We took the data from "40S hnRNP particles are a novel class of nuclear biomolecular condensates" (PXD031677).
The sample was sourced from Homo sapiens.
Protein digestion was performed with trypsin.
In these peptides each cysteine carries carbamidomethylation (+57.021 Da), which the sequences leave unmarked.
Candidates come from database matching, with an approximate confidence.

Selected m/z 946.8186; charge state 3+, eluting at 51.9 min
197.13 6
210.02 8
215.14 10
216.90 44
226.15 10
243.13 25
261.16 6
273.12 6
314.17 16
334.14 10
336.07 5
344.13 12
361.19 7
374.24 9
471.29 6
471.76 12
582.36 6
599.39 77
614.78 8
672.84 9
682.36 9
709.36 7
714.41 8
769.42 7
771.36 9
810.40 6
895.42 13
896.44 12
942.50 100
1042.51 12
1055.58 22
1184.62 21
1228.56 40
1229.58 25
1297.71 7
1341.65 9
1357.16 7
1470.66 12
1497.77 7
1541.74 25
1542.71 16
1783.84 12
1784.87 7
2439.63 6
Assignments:
* 261.16 = y2 +NK
* 374.24 = y3 +L
* 599.39 = y5 +PK
* 714.41 = y6 +D
* 942.50 = y8 +PM
* 471.76 = y8(2+)
* 1055.58 = y9 +L
* 1184.62 = y10 +E
* 1297.71 = y11 +I
* 709.36 = b5
* 895.42 = b7 +GE
* 1042.51 = b8 +F
* 1228.56 = b10 +GE
* 614.78 = b10(2+)
* 1341.65 = b11 +I
* 1541.74 = b13 +EA
* 771.36 = b13(2+)
* 1783.84 = b15 +IE
* 582.36 = y5-17
* 215.14 = int(EI-28)
* 226.15 = int(PK)
* 243.13 = int(EI)
* 314.17 = int(IEA)
* 334.14 = int(FGE)
* 344.13 = int(PMD)
* 682.36 = int(PMDPKL)
Best candidate: IREYFGEFGEIEAIELPMDPKLNK, very high
Theoretical neutral mass: 2837.4310 Da; Mass error: +1.1 ppm; Matched intensity: 72%; Cleavages seen: 13 of 23; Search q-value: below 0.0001; Protein: Heterogeneous nuclear ribonucleoprotein A/B (HNRNPAB, Q99729); Location: 170-193; Observed mass: 2837.434 Da; Order taken from the database: I1-F5, G6-E7, G9-E10, E12-A13, P17-M18, P20-K21, N23-K24